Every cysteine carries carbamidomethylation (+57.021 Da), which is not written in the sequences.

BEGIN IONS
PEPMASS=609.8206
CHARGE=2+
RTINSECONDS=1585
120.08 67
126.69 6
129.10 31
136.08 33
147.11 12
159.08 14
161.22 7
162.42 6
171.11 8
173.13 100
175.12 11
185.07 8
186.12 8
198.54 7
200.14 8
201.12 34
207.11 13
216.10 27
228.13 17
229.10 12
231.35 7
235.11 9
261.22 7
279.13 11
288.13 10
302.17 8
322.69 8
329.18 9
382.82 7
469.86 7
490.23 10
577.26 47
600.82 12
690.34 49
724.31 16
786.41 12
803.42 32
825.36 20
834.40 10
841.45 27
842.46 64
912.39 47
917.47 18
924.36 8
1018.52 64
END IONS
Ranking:
#1 TVTNLLSNNDK 99%
Modified residues: none
Chemical formula: C50H87N15O20
Backbone bonds with an ion: 7 of 10
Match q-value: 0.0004
Taxon: Flavobacterium johnsoniae
Precursor neutral mass: 1217.627 Da
Residues whose order the peaks leave open: T1-V2, N8-D10
Assignments:
- 129.10: y1-H2O
- 147.11: y1
- 173.13: a2
- 200.14: int(NL-CO)
- 201.12: b2
- 216.10: int(TN)
- 228.13: int(NL)
- 302.17: b3
- 329.18: int(TNL)
- 490.23: y4
- 577.26: y5
- 600.82: prec-H2O²⁺
- 690.34: y6
- 803.42: y7
- 917.47: y8
- 1018.52: y9

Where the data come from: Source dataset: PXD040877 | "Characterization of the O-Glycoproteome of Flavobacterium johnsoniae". The biological source of the sample is Flavobacterium johnsoniae UW101. Conditions of this sample: strain: UW101; extract: SDS-PAGE gel bands, trypsin digest. Digestion protease: trypsin. The data come from Orbitrap Fusion Lumos.